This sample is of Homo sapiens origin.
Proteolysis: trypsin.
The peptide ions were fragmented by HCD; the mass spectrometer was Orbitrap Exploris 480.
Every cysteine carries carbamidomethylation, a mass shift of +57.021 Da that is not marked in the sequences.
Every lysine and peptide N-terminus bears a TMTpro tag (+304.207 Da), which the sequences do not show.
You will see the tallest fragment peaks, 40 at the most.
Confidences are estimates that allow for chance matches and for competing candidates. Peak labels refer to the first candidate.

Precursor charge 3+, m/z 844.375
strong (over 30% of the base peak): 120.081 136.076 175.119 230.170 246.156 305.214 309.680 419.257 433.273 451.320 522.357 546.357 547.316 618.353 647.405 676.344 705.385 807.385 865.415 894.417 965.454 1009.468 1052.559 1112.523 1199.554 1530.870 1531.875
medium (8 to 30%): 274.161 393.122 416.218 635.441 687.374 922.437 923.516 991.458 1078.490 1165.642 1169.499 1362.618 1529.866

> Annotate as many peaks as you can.
175.119 y1; 246.156 y2; 676.344 y6; 807.385 y7; 894.417 y8; 965.454 y9; 1112.523 y10; 1199.554 y11; 1362.618 y12; 419.257 b1; 547.316 b2; 618.353 b3; 705.385 b4; 865.415 b5; 922.437 b6; 1009.468 b7; 1169.499 b8; 687.374 b4-H2O; 991.458 b7-H2O; 120.081 F immonium; 136.076 Y immonium; 305.214 tag ion

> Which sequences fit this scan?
{"NQASCGSCYSFASMGMLEAR": "confident, 99%"}
Another precursor seems to contribute: QLTFEEIAK, 2+, precursor 844.00. Ions: 451.320 y1; 522.357 y2; 546.357 b2; 635.441 y3; 647.405 b3; 923.516 b5; 1052.559 b6; 1165.642 b7